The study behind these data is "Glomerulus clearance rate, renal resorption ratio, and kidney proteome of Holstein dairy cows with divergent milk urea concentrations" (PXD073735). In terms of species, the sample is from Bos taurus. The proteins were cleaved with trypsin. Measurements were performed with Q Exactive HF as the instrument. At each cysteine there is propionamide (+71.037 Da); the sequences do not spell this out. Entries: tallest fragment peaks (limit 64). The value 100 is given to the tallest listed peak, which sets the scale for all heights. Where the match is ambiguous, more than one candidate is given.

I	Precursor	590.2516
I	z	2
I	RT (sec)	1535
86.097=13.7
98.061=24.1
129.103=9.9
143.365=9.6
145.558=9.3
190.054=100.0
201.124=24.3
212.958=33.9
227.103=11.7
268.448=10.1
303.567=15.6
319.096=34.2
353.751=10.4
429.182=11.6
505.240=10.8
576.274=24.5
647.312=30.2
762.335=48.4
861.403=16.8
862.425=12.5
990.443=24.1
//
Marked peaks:
y_5	505.240
y_6 +A	576.274
y_7 +A	647.312
y_8 +D	762.335
y_9 +V	861.403
y_10 +E	990.443
b_1 +[Acetyl]-M[Oxidation]	190.054
b_2 +E	319.096
Leading candidate: [Acetyl]-M[Oxidation]EVDAASEGGR - 99%
Modified residues: acetylation on the N-terminus and oxidation on M1
Calculated mass: 1178.4874 Da
Matched intensity: 60%
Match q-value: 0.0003
Measured neutral mass: 1178.489 Da